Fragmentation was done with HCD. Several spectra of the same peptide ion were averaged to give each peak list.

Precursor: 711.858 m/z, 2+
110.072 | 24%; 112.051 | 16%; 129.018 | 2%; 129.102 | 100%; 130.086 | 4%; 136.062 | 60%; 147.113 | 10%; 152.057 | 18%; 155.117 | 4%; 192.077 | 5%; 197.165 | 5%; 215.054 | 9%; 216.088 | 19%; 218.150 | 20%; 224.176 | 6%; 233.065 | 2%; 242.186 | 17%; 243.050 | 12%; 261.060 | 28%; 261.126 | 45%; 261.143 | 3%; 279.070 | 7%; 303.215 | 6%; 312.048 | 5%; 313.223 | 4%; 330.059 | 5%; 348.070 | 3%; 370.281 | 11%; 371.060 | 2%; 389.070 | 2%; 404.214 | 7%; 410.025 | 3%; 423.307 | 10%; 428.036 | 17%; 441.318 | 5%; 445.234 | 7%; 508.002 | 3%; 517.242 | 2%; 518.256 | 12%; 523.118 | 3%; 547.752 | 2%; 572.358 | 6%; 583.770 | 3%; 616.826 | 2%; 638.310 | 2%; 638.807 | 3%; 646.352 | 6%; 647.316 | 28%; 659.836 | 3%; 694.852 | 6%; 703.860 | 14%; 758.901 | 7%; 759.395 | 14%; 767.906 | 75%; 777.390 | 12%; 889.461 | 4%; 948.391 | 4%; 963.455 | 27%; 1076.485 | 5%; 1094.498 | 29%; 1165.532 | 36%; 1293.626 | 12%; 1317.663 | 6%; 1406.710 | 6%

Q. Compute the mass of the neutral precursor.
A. Subtract 1.00728 from the m/z and multiply the result by 2: 1421.701 Da.

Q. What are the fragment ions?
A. [(129.102, "y1-H2O"), (130.086, "y1-NH3"), (147.113, "y1"), (218.150, "y2"), (224.176, "b2-H2O"), (242.186, "b2"), (313.223, "b3"), (404.214, "y4"), (518.256, "y5"), (638.807, "b12++"), (646.352, "y6"), (963.455, "y9")]

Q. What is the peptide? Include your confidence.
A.
#1 LKAM(ox)GEMKNGEAK - secure